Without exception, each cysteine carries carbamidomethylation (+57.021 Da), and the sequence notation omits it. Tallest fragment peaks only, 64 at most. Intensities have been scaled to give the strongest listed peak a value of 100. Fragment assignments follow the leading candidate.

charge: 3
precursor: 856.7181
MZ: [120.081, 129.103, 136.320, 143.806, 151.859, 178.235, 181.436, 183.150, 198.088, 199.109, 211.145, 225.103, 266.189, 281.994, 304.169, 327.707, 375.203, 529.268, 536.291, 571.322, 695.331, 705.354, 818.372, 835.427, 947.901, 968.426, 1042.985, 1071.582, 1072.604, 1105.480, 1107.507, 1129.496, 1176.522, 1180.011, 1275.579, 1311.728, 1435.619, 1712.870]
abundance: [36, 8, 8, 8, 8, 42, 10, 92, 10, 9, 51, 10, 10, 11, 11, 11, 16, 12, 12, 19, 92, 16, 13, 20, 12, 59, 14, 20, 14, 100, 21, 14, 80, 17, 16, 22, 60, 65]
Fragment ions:
y5 695.331
y8 +SAD 968.426
y9 +H 1105.480
y10 +A 1176.522
y11 +V 1275.579
y12 +C 1435.619
y14++ +SI 818.372
b2 +PL 211.145
a2 183.150
imm. F 120.081
Call: PLTSFEEESICVAHSADGNWYR
Estimated confidence: probable
Chemical formula: C112H162N30O38S; Error: -2.4 ppm; Share of listed intensity explained: 57%; Bond coverage: 8 of 21; Taxon: Trichoplusia ni; Precursor neutral mass: 2567.132 Da

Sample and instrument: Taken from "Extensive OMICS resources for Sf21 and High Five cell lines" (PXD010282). The study covers Spodoptera frugiperda and Trichoplusia ni. Recorded for this sample: strain: High Five; material: cells; extract: tryptic peptides, high pH reversed-phase prefractionated; method: MaxQuant Andromeda peak list, HCD FTMS. The proteins underwent trypsin digestion. The peak lists were processed by MaxQuant, which moves fragments of known charge to their 1+ m/z.